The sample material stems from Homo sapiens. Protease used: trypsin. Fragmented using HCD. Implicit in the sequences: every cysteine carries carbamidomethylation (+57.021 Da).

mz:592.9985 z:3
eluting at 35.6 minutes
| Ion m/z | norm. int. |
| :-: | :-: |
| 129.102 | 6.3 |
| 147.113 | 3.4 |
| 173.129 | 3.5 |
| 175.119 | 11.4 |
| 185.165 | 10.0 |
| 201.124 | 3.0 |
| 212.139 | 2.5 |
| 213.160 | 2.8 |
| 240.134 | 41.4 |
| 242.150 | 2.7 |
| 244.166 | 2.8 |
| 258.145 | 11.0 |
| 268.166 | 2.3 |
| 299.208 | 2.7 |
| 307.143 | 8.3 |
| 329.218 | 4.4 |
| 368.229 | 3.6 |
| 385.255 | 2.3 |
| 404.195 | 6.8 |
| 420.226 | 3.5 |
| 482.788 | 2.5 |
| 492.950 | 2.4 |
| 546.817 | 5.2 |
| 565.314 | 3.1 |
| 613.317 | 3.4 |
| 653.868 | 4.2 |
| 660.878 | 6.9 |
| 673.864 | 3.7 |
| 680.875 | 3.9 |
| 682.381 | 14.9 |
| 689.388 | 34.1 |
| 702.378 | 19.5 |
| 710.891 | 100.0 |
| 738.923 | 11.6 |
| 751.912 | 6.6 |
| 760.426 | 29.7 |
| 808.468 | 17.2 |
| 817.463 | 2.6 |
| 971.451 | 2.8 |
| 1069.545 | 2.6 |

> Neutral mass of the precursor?
Using (m/z − 1.00728) × 3, the mass is 1775.974 Da.

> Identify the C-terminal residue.
Arginine, i.e. R.

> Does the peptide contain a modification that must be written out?
Yes, deamidation on Q9.

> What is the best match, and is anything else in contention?
GSLVGGGRQ(+0.98)RPPQTPLR
How sure: probable
Alternatives: GSLVGGGR(+0.98)QRPPQTPLR (outside chance)
The peaks do not settle the modification site.

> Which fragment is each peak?
173.129 internal-SL-CO; 175.119 y1; 185.165 internal-LV-CO; 201.124 internal-SL; 213.160 internal-LV; 240.134 b3-H2O; 258.145 b3; 368.229 y3-NH3; 385.255 y3; 482.788 y8++; 653.868 y11++; 673.864 y12-NH3++; 682.381 y12++; 702.378 y13-NH3++; 710.891 y13++; 751.912 y14-NH3++; 760.426 y14++; 808.468 y7

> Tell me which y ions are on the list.
y1, y3, y7, y8, y11, y12, y13 and y14.

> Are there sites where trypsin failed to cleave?
Cleavage was missed after R8, for a total of 1.